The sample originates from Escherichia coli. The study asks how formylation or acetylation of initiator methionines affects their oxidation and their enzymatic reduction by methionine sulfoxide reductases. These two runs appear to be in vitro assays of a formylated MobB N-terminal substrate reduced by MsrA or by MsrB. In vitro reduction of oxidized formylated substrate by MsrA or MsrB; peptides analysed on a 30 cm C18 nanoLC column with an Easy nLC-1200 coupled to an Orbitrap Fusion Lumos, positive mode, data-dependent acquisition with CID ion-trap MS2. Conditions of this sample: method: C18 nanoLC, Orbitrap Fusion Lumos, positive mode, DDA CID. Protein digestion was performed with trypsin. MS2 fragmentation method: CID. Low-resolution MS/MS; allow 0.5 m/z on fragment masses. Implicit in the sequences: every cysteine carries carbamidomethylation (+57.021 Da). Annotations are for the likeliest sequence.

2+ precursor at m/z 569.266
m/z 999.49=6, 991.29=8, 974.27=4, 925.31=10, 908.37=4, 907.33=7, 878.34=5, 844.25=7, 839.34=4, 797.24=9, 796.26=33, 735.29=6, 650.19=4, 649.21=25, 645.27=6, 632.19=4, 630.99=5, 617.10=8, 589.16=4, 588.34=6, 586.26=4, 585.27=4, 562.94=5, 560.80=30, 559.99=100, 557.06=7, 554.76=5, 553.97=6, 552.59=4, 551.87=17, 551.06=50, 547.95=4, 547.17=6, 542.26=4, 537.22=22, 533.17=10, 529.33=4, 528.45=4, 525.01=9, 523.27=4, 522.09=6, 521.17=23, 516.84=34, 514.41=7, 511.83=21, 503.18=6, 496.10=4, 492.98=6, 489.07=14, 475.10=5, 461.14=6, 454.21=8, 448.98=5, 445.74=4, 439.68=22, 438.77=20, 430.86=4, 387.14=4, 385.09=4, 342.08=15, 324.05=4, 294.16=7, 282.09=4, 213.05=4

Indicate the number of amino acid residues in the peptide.
9 amino acid residues.

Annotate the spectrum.
mz,ion
294.16,y2
521.17,y4
649.21,y5
796.26,y6
925.31,y7
511.83,y8^2
213.05,b2
342.08,b3
489.07,b4
617.10,b5
844.25,b7
991.29,b8
907.33,y7-18
324.05,b3-18
974.27,b8-17
559.99,precursor-18^2
522.09,y4 iso1
650.19,y5 iso1
797.24,y6 iso1

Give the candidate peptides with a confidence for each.
DPEFQNIM[Oxidation]K
Estimated probability: 99%

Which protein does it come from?
Tail-specific protease (prc, P23865), residues 582 to 590.

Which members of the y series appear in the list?
y2, y4, y5, y6, y7 and y8.

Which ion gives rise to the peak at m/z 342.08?
m/z: 342.08 | Ion: b3 | Description: the first 3 residues (DPE), charge 1+

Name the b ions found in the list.
b2, b3, b4, b5, b7 and b8.